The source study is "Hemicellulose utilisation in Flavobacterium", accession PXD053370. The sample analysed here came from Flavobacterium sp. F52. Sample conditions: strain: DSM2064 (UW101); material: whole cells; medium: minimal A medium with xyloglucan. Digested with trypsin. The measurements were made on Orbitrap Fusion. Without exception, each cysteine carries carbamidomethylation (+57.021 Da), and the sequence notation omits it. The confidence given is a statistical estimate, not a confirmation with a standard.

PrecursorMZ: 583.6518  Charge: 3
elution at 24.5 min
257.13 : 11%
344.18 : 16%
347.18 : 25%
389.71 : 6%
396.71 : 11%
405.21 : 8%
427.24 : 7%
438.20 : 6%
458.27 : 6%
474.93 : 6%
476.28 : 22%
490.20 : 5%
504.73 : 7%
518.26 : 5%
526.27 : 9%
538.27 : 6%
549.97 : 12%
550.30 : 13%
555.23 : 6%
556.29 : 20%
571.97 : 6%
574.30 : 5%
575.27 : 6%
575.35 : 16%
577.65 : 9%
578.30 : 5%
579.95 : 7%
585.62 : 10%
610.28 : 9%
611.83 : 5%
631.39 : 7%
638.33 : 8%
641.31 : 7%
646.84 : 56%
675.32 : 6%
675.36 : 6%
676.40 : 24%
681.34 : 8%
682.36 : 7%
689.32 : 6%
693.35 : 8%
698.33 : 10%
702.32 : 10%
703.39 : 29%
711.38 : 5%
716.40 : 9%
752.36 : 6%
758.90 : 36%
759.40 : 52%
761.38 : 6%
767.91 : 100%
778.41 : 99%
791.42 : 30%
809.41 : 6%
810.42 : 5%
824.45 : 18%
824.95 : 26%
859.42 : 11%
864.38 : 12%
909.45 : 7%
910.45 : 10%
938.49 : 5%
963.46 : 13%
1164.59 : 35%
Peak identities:
y4 476.28
y5 +V 575.35
y6 +T 676.40
y7 +D 791.42
y8 +F 938.49
y10 +PE 1164.59
y11++ +K 646.84
y12++ +I 703.39
y13++ +E 767.91
y14++ +L 824.45
y14+++ 549.97
b3 +TLE 344.18
y4-H2O 458.27
y11-NH3++ 638.33
y13-H2O++ 758.90
y13-NH3++ 759.40
precursor-H2O+++ 577.65
y14+++ M+1 550.30
y14++ M+1 824.95
Top hit: TLEIKPEFDTVSNKK (near certain)
Calculated mass: 1747.9356 Da | Intensity explained: 53% | Bond coverage: 10 of 14 | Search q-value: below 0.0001 | Residues the ladder does not order: P6-E7, S12-K15